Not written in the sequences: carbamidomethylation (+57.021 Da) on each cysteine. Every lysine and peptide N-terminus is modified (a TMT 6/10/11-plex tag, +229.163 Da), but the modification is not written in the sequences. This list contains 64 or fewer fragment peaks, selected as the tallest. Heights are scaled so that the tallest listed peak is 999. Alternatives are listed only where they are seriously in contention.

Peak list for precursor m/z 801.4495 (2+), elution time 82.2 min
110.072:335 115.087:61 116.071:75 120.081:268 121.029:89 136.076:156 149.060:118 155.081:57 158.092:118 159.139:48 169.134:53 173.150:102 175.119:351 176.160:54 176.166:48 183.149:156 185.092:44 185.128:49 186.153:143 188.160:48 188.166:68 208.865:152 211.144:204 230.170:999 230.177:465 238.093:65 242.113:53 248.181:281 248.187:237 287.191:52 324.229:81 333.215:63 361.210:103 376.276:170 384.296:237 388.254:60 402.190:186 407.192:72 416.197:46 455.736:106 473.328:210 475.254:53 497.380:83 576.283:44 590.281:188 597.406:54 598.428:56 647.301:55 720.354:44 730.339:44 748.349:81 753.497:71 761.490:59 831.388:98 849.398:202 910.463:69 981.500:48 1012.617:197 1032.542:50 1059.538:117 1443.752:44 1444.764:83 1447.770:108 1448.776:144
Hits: {"MNDGTTPLILAAR": "99%"}
Formula: C66[13C]4H121N18[15N]O21S; Precursor mass error: +2.2 ppm; Matched intensity: 35%; Cleavages seen: 8 of 12; From protein: Neurogenic locus notch homolog protein 2 (NOTCH2, Q04721); Protein positions: 1941-1953; Protein's organism: Homo sapiens
Peak annotations: 158.092 y1-NH3; 175.119 y1; 230.170 cleaved tag; 324.229 internal-PLI; 333.215 a1; 361.210 b1; 475.254 b2; 590.281 b3; 647.301 b4; 720.354 a5; 730.339 b5-H2O; 748.349 b5; 753.497 y7; 831.388 b6-H2O; 849.398 b6; 1012.617 y10; 1059.538 b8

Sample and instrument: Derived from Homo sapiens. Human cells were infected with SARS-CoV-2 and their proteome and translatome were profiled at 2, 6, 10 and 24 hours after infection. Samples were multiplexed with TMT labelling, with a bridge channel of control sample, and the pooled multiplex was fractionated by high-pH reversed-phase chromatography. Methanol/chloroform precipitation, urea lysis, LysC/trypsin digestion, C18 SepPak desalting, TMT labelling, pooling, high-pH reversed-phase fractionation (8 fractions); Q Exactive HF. Experimental condition: run type: fraction series; material: cells; fraction: 5. Proteins were proteolysed with trypsin. The instrument in this experiment was Q Exactive HF; ions were fragmented by HCD.